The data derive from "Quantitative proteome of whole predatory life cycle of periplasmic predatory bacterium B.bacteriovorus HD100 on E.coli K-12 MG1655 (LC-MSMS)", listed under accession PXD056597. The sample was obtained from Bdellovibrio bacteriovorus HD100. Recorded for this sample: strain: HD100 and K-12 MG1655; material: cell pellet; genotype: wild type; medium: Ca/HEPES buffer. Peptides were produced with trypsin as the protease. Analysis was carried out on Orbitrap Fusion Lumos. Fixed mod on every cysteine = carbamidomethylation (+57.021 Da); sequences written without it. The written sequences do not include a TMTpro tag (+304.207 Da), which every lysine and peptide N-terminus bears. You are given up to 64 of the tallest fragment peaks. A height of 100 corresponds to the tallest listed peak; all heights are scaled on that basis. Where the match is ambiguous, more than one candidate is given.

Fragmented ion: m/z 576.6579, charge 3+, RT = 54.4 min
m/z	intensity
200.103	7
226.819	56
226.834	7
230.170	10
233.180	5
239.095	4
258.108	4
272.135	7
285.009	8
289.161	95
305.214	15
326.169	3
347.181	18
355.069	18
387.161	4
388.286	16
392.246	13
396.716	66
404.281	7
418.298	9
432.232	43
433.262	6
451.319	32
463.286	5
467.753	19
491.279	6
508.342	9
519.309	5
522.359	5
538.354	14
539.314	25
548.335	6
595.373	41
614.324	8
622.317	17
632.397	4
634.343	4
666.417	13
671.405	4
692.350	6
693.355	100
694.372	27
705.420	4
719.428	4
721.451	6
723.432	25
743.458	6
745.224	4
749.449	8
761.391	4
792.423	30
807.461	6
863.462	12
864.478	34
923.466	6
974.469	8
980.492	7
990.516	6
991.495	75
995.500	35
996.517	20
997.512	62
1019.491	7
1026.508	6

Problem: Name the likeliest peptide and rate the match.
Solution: ADMAVAAAGAGSK, probability 0.99

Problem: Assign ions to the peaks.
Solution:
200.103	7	internal AAG
226.819	56	?
226.834	7	?
230.170	10	?
233.180	5	?
239.095	4	?
258.108	4	?
272.135	7	?
285.009	8	?
289.161	95	?
305.214	15	tag ion
326.169	3	?
347.181	18	?
355.069	18	?
387.161	4	?
388.286	16	?
392.246	13	?
396.716	66	?
404.281	7	?
418.298	9	?
432.232	43	?
433.262	6	y7(2+)
451.319	32	y1
463.286	5	a2
467.753	19	?
491.279	6	b2
508.342	9	?
519.309	5	?
522.359	5	?
538.354	14	y2
539.314	25	?
548.335	6	?
595.373	41	y3
614.324	8	?
622.317	17	b3
632.397	4	?
634.343	4	?
666.417	13	y4
671.405	4	?
692.350	6	?
693.355	100	b4
694.372	27	?
705.420	4	y5-18
719.428	4	?
721.451	6	?
723.432	25	y5
743.458	6	?
745.224	4	?
749.449	8	?
761.391	4	?
792.423	30	b5
807.461	6	?
863.462	12	b6
864.478	34	?
923.466	6	?
974.469	8	?
980.492	7	?
990.516	6	?
991.495	75	?
995.500	35	?
996.517	20	?
997.512	62	?
1019.491	7	?
1026.508	6	?
Likely interfering peptide: SFPLDGGR (2+, m/z 576.82): y3 289.16, b2 539.31, y6 614.32, b4 749.45, y7 761.39, b5 864.48